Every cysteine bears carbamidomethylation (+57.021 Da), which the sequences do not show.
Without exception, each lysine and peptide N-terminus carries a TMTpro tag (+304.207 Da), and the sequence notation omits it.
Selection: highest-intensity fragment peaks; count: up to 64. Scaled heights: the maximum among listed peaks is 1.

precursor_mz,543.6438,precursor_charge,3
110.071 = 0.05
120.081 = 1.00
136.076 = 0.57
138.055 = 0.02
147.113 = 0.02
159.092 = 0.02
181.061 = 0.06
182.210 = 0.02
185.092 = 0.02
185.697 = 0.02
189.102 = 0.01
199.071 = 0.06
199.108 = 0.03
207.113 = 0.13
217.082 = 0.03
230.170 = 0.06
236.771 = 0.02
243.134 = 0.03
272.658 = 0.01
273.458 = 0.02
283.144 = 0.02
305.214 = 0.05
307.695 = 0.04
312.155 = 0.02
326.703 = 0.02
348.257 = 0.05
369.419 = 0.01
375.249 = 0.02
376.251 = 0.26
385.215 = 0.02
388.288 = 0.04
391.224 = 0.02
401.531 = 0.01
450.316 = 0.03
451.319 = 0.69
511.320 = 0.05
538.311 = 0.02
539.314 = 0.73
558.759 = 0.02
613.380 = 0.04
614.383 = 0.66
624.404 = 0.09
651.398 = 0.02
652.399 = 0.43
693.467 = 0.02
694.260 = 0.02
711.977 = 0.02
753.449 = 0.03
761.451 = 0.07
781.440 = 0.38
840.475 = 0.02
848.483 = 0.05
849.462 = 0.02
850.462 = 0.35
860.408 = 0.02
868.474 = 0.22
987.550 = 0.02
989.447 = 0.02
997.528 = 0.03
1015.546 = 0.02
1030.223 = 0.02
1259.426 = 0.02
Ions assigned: 451.319 = y1 +K, 614.383 = y2 +Y, 307.695 = y2 2+, 761.451 = y3 +F, 848.483 = y4 +S, 376.251 = b1 +A, 539.314 = b2 +Y, 652.399 = b3 +L, 781.440 = b4 +E, 868.474 = b5 +S, 1015.546 = b6 +F, 850.462 = b5-H2O, 997.528 = b6-H2O, 348.257 = a1, 511.320 = a2, 624.404 = a3, 753.449 = a4, 840.475 = a5, 987.550 = a6, 199.071 = ES-H2O internal, 217.082 = ES internal, 243.134 = LE internal, 120.081 = imm(F), 136.076 = imm(Y), 305.214 = cleaved tag
Top hit: AYLESFYK, probability 99%
PTMs: only the fixed ones; Molecular formula: C66[13C]14H119N11[15N]4O20; Precursor mass error: -0.7 ppm; Intensity explained: 86%; Cleavages seen: 7 of 7; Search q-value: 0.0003; Protein match: ATPase H+ transporting V0 subunit D1 (Atp6v0d1, F7FFW7); Protein's organism: Rattus norvegicus; Precursor neutral mass: 1627.910 Da; Stretches of unproven order: none

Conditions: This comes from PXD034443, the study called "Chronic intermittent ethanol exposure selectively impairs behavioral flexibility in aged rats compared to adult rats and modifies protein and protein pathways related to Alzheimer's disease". Source species: Rattus norvegicus. The sample: material: hippocampus; time: young adult (8 weeks old at start); extract: phosphopeptide enrichment; tmt mix: ethanol gavage and water gavage rats; fraction: 3. Digestion: trypsin. Measured on Q Exactive HF.